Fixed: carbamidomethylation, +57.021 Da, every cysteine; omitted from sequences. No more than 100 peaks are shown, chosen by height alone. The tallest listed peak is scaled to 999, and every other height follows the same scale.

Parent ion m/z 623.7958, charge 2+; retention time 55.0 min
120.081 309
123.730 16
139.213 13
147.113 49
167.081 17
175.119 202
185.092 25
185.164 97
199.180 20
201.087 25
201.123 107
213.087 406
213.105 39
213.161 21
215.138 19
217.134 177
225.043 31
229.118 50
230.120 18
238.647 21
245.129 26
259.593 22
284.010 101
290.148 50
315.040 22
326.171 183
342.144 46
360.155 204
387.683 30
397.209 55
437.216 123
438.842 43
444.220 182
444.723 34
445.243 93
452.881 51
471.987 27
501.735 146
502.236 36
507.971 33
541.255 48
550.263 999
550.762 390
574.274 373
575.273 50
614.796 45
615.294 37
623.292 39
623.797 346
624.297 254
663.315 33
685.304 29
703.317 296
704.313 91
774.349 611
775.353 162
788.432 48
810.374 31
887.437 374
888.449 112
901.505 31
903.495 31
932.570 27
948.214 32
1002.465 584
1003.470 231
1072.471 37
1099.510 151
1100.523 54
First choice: FPDLAEHFDR, probability 99%
Elemental formula: C57H79N15O17
Intensity explained: 87%
Backbone bonds with an ion: 9 of 9
Organism: Homo sapiens
Measured neutral mass: 1245.577 Da
Residues whose order the peaks leave open: none
Fragment assignments: 120.081 imm(F), 175.119 y1, 185.092 internal PD-CO, 201.087 internal AE, 201.123 internal DL-CO, 213.087 internal PD, 217.134 a2, 229.118 internal DL, 230.120 internal DL isotope, 245.129 b2, 290.148 y2, 326.171 internal PDL, 342.144 b3-H2O, 360.155 b3, 387.683 y6^2+, 397.209 internal PDLA, 437.216 y3, 444.220 y7^2+, 444.723 y7^2+ isotope, 501.735 y8^2+, 502.236 y8^2+ isotope, 541.255 y9-H2O^2+, 550.263 y9^2+, 550.762 y9^2+ isotope, 574.274 y4, 575.273 y4 isotope, 614.796 parent-H2O^2+, 615.294 parent-H2O^2+ isotope, 623.797 parent^2+, 624.297 parent^2+ isotope, 663.315 internal PDLAEH, 685.304 y5-H2O, 703.317 y5, 774.349 y6, 775.353 y6 isotope, 810.374 b7, 887.437 y7, 1002.465 y8, 1003.470 y8 isotope, 1072.471 b9, 1099.510 y9, 1100.523 y9 isotope

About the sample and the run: Sample: Homo sapiens. Peptides were fragmented with HCD.